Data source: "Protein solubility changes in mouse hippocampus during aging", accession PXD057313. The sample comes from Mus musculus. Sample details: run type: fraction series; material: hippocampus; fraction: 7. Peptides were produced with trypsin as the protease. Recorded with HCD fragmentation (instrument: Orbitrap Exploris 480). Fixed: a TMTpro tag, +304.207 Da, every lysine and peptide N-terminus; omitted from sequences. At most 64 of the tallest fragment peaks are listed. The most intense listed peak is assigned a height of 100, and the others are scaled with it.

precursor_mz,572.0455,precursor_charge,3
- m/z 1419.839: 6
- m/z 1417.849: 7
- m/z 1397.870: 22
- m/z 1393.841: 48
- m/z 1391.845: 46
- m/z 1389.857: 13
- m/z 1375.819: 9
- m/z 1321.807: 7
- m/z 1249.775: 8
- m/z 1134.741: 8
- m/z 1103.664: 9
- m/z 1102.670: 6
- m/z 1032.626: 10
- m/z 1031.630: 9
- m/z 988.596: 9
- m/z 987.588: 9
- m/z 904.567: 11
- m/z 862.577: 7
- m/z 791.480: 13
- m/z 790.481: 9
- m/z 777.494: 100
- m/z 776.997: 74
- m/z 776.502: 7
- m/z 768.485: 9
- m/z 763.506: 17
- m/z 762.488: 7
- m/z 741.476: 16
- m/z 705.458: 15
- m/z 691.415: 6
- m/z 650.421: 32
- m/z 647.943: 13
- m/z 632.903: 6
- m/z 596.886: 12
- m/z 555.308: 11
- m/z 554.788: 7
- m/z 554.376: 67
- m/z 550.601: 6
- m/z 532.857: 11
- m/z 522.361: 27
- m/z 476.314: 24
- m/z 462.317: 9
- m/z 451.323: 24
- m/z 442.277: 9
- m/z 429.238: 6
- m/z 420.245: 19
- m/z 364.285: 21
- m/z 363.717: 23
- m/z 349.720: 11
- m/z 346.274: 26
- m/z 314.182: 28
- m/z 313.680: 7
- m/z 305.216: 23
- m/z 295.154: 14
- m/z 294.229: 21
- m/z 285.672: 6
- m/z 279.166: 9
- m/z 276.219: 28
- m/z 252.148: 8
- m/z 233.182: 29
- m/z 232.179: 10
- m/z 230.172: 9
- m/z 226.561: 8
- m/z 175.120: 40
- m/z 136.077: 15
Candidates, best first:
1) DKVIQAK [99%]
PTMs: only the fixed ones
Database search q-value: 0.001
Protein: Coiled-coil domain-containing protein 71 (Ccdc71, Q8VEG0)
Order taken from the database: none
Assigned peaks:
- m/z 1419.839: 6 <?>
- m/z 1417.849: 7 <?>
- m/z 1397.870: 22 <?>
- m/z 1393.841: 48 <?>
- m/z 1391.845: 46 <?>
- m/z 1389.857: 13 <?>
- m/z 1375.819: 9 <?>
- m/z 1321.807: 7 <?>
- m/z 1249.775: 8 <?>
- m/z 1134.741: 8 <?>
- m/z 1103.664: 9 <?>
- m/z 1102.670: 6 <?>
- m/z 1032.626: 10 <?>
- m/z 1031.630: 9 <?>
- m/z 988.596: 9 <?>
- m/z 987.588: 9 <?>
- m/z 904.567: 11 <?>
- m/z 862.577: 7 <y5>
- m/z 791.480: 13 <?>
- m/z 790.481: 9 <?>
- m/z 777.494: 100 <?>
- m/z 776.997: 74 <?>
- m/z 776.502: 7 <?>
- m/z 768.485: 9 <?>
- m/z 763.506: 17 <y4>
- m/z 762.488: 7 <?>
- m/z 741.476: 16 <?>
- m/z 705.458: 15 <?>
- m/z 691.415: 6 <?>
- m/z 650.421: 32 <y3>
- m/z 647.943: 13 <y6++>
- m/z 632.903: 6 <?>
- m/z 596.886: 12 <b5++>
- m/z 555.308: 11 <?>
- m/z 554.788: 7 <?>
- m/z 554.376: 67 <?>
- m/z 550.601: 6 <?>
- m/z 532.857: 11 <b4++>
- m/z 522.361: 27 <y2>
- m/z 476.314: 24 <b3++>
- m/z 462.317: 9 <?>
- m/z 451.323: 24 <y1>
- m/z 442.277: 9 <?>
- m/z 429.238: 6 <?>
- m/z 420.245: 19 <b1>
- m/z 364.285: 21 <?>
- m/z 363.717: 23 <?>
- m/z 349.720: 11 <?>
- m/z 346.274: 26 <?>
- m/z 314.182: 28 <?>
- m/z 313.680: 7 <?>
- m/z 305.216: 23 <tag ion>
- m/z 295.154: 14 <?>
- m/z 294.229: 21 <?>
- m/z 285.672: 6 <?>
- m/z 279.166: 9 <?>
- m/z 276.219: 28 <?>
- m/z 252.148: 8 <?>
- m/z 233.182: 29 <?>
- m/z 232.179: 10 <?>
- m/z 230.172: 9 <?>
- m/z 226.561: 8 <?>
- m/z 175.120: 40 <?>
- m/z 136.077: 15 <?>